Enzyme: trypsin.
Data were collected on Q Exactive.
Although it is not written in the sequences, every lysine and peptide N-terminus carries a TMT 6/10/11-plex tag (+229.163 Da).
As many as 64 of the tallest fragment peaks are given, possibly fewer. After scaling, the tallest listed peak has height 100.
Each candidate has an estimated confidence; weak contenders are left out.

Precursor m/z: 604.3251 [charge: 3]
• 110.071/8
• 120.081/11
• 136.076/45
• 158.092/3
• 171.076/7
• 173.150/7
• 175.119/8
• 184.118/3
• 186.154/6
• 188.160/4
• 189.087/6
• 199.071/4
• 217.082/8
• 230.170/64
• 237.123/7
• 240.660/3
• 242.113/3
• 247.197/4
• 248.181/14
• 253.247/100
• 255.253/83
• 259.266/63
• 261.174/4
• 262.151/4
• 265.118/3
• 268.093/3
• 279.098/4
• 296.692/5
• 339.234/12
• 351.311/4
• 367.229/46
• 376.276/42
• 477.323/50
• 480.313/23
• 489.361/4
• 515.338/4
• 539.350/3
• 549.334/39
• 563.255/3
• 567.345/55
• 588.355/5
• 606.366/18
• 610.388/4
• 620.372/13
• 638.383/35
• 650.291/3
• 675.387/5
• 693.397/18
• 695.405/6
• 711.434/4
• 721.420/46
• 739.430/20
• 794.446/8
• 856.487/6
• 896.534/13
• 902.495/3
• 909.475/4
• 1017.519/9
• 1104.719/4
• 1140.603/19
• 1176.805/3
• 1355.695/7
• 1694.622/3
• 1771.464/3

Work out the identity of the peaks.
376.28  y1 +K
477.32  y2 +T
606.37  y3 +E
693.40  y4 +S
794.45  y5 +T
909.48  y6 +D
367.23  b1 +H
184.12  b1++
480.31  b2 +L
240.66  b2++
567.35  b3 +S
638.38  b4 +A
739.43  b5 +T
902.50  b6 +Y
1017.52  b7 +D
588.36  y3-H2O
675.39  y4-H2O
549.33  b3-H2O
620.37  b4-H2O
721.42  b5-H2O
339.23  a1
539.35  a3
610.39  a4
711.43  a5
171.08  int. TS-H2O
189.09  int. TS
199.07  int. DT-H2O
217.08  int. DT
237.12  int. TY-CO
265.12  int. TY
279.10  int. YD
110.07  imm(H)
136.08  imm(Y)
230.17  intact tag

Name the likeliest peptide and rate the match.
HLSATYDTSETK
Estimated confidence: 0.99
Alternatives: none found

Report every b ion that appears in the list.
b1, b2, b3, b4, b5, b6 and b7.

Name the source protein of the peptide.
Class II aldolase/adducin N-terminal domain-containing protein (KIW84_056792, A0A9D4X1G3, Pisum sativum), residues 317 to 328.